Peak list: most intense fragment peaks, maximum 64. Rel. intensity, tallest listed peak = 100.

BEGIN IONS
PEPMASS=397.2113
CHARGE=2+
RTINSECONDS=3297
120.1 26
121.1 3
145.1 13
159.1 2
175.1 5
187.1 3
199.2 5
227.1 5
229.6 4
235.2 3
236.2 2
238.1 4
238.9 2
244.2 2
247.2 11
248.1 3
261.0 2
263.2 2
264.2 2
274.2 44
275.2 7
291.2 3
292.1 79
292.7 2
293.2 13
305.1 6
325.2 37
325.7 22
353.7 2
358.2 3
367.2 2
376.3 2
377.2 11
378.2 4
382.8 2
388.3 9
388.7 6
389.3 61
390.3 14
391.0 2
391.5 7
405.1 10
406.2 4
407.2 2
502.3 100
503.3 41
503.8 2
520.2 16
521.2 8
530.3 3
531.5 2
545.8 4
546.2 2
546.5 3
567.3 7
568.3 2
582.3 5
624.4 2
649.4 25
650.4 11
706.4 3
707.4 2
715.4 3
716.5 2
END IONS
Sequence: SGFIDVR
Confidence: 99%
Modified residues: none
Elemental formula: C35H56N10O11
Precursor mass error: -6.2 ppm
Explained intensity: 74%
Bond coverage: 6 of 6
Source protein: EF-hand domain-containing protein (AB1Y20_017357, A0AB34JK93)
Precursor neutral mass: 792.408 Da
Order not shown by the fragments: none
Ions assigned:
  502.3 y4
  292.1 b3
  389.3 y3
  274.2 y2
  503.3 y4 13C
  325.2 y5^2
  120.1 imm(F)
  649.4 y5
  520.2 b5
  390.3 y3 13C
  145.1 b2
  377.2 a4
  650.4 y5 13C
  405.1 b4
  388.3 precursor-H2O^2
  175.1 y1
  406.2 b4 13C
  706.4 y6
  264.2 a3

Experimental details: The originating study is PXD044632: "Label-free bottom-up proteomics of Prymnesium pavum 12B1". Sample: Prymnesium parvum. Conditions of this sample: strain: 12B1; material: lyophilized cell pellet; extract: tryptic peptides (urea/SDS lysate). Proteins were digested with trypsin. Acquisition details: instrument Orbitrap Fusion, fragmentation CID. MS2 resolution: low (0.5 m/z tolerance).